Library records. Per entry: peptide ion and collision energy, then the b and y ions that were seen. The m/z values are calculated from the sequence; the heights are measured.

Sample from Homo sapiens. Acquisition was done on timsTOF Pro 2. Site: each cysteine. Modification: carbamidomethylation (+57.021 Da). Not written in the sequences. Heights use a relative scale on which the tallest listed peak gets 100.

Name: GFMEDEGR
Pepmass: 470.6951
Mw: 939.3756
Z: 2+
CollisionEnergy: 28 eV
m/z	height	Annotation
205.0972	5.8	b2+
232.1404	12.6	y2+
361.1830	34.1	y3+
465.1802	10.4	b4+
476.2100	23.0	y4+
580.2072	6.6	b5+
605.2526	47.3	y5+
736.2930	100.0	y6+
766.2712	2.2	b7+

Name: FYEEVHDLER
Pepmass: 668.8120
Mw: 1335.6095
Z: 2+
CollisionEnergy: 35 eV
m/z	height	Annotation
304.1616	15.0	y2+
311.1390	73.7	b2+
417.2456	38.6	y3+
440.1816	25.4	b3+
532.2725	61.5	y4+
569.2242	38.8	b4+
668.2926	13.1	b5+
669.3315	100.0	y5+
768.3999	58.3	y6+
805.3515	10.6	b6+
897.4424	32.4	y7+
920.3785	8.1	b7+
1026.4851	65.1	y8+
1033.4625	4.8	b8+
1162.5051	1.8	b9+
1189.5483	3.9	y9+

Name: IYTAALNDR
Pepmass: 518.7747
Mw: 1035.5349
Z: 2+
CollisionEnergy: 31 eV
m/z	height	Annotation
277.1547	20.3	b2+
290.1459	15.6	y2+
378.2024	15.9	b3+
404.1888	21.2	y3+
449.2395	11.1	b4+
517.2729	24.8	y4+
520.2766	13.4	b5+
588.3100	80.5	y5+
659.3471	63.2	y6+
760.3948	100.0	y7+
923.4581	12.8	y8+

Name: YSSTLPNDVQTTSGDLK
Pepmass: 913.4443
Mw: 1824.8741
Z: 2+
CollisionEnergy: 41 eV
m/z	height	Annotation
251.1026	84.2	b2+
375.2238	32.9	y3+
432.2453	30.3	y4+
439.1823	34.2	b4+
519.2773	36.8	y5+
552.2664	100.0	b5+
620.3250	17.1	y6+
721.3727	13.2	y7+
849.4312	26.3	y8+
948.4996	17.1	y9+
1063.5266	17.1	y10+
1274.6223	54.0	y12+

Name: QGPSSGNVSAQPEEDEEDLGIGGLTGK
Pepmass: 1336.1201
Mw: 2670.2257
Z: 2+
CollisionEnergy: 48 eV
m/z	height	Annotation
457.2041	75.5	b5+
532.3090	79.6	y6+
628.2686	20.4	b7+
645.3930	100.0	y7+
702.4145	24.5	y8+
727.3369	26.5	b8+
814.3690	61.2	b9+
815.4985	22.4	y9+
1013.4647	55.1	b11+

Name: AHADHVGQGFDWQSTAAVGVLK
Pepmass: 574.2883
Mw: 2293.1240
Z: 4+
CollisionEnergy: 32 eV
m/z	height	Annotation
209.1033	26.0	b2+
280.1404	41.7	b3+
316.1510	29.9	b6++
359.2653	51.2	y3+
395.1674	39.4	b4+
408.6910	50.4	b8++
416.2867	47.2	y4+
437.2017	67.7	b9++
510.7359	23.6	b10++
515.3552	18.1	y5+
532.2263	43.3	b5+
568.2494	85.8	b11++
586.3923	100.0	y6+
631.2947	8.7	b6+
657.4294	54.3	y7+
661.2891	29.1	b12++
688.3162	40.9	b7+
758.4771	36.2	y8+
816.3748	8.7	b8+
845.5091	52.0	y9+
873.3962	16.5	b9+
973.5677	7.9	y10+
1135.4916	21.3	b11+